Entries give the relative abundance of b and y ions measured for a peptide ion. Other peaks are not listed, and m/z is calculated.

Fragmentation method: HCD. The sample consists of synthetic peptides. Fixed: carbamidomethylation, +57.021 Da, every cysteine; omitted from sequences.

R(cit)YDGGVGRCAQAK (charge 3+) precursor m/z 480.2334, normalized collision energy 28
147.113 4 y1
218.150 4 y2
395.703 4 y7^2
445.237 2 y8^2
473.748 7 y9^2
502.259 48 y10^2
547.246 1 b10^2
559.772 100 y11^2
641.304 29 y12^2
790.399 2 y7

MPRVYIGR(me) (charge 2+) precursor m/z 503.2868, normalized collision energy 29
189.135 100 y1
246.156 26 y2
385.202 30 b3
389.240 96 y6^2
437.767 51 y7^2
522.303 60 y4
621.372 83 y5
647.333 13 b5
760.417 66 b6
817.439 94 b7

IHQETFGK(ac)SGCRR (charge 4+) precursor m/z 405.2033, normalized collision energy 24
175.119 1 y1
251.150 7 b2
288.149 3 y7^3
305.153 3 b5^2
318.156 7 y5^2
337.171 6 y8^3
379.209 6 b3
403.208 7 y6^2
431.719 100 y7^2
502.241 3 y12^3
505.253 61 y8^2
508.251 10 b4
555.777 6 y9^2
609.299 9 b5

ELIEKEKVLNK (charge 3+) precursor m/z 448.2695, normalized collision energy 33
147.113 100 y1
243.134 48 b2
261.156 58 y2
301.205 6 y5^2
356.218 7 b3
374.240 58 y3
429.774 52 y7^2
473.308 33 y4
485.284 78 b8^2
494.295 55 y8^2
550.837 64 y9^2
598.848 10 b10^2
601.403 22 y5
730.446 38 y6
858.541 25 y7
987.583 18 y8

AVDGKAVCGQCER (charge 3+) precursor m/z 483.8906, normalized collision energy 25
171.113 13 b2
405.155 2 y6^2
464.192 3 y3
471.256 4 b5
554.255 2 y9^2
582.766 12 y10^2
640.280 100 y11^2
649.272 6 y5
689.814 5 y12^2
809.303 6 y6
908.371 3 y7
979.408 4 y8

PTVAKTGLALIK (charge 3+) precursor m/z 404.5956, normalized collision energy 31
147.113 100 y1
199.108 44 b2
249.158 3 b5^2
260.197 47 y2
298.176 20 b3
299.682 8 b6^2
358.239 5 y7^2
369.213 23 b4
373.281 17 y3
384.734 6 b8^2
420.253 16 b9^2
422.287 20 y8^2
444.318 35 y4
457.805 41 y9^2
476.795 8 b10^2
497.308 11 b5
507.340 34 y10^2
557.402 17 y5
557.863 75 y11^2
614.424 70 y6
715.471 93 y7
839.499 31 b9
843.566 28 y8
914.603 56 y9
952.583 18 b10

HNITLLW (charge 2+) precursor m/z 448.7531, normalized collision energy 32
205.097 100 y1
252.109 69 b2
318.181 21 y2
365.193 41 b3
466.241 44 b4
579.325 78 b5
692.409 29 b6

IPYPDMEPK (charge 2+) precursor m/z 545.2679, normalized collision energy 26
147.113 3 y1
211.144 19 b2
244.166 28 y2
358.668 7 y6^2
374.207 8 b3
440.199 14 y7^2
488.726 100 y8^2
504.249 10 y4
586.287 4 b5
619.276 3 y5
716.328 92 y6
717.328 26 b6
846.370 13 b7
879.392 36 y7
976.444 30 y8

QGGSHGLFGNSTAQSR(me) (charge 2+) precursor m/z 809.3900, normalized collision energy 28
189.135 7 y1
276.167 5 y2
467.200 19 b5
524.221 7 b6
576.294 6 y11^2
637.305 21 b7
644.823 53 y12^2
663.342 8 y6
688.339 7 y13^2
716.850 22 y14^2
745.361 19 y15^2
784.374 8 b8
834.406 63 y8
981.475 82 y9
1094.559 27 y10
1151.580 100 y11
1288.639 5 y12

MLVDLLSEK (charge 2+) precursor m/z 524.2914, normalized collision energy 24
245.132 47 b2
344.200 4 b3
363.187 6 y3
402.229 3 y7^2
458.771 2 y8^2
459.227 2 b4
476.271 4 y4
572.311 1 b5
589.356 6 y5
704.383 20 y6
803.451 100 y7
916.535 13 y8

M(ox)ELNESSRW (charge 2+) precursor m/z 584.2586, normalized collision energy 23
205.097 11 y1
277.085 62 b2
361.198 7 y2
389.678 1 y6^2
390.169 54 b3
446.220 4 y7^2
448.230 15 y3
482.214 24 b8^2
504.212 14 b4
535.262 42 y4
633.255 18 b5
664.305 33 y5
720.287 3 b6
778.348 100 y6
807.319 1 b7
891.432 78 y7
963.420 10 b8
1020.474 10 y8

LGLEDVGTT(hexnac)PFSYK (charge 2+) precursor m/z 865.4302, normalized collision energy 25
147.113 5 y1
171.113 11 b2
284.197 28 b3
310.176 9 y2
397.208 10 y3
413.239 36 b4
528.266 45 b5
544.277 2 y4
627.335 50 b6
641.329 74 y5
684.356 8 b7
785.404 9 b8
945.456 8 y6
1046.504 11 y7
1103.526 100 y8
1202.594 19 y9
1317.621 29 y10
1446.663 11 y11

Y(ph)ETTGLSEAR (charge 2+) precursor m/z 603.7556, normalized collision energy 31
175.119 7 y1
246.156 20 y2
367.196 2 y7^2
373.080 44 b2
375.199 9 y3
417.719 1 y8^2
462.231 56 y4
474.127 16 b3
575.315 20 y5
632.336 90 y6
733.384 69 y7
834.432 100 y8
963.474 4 y9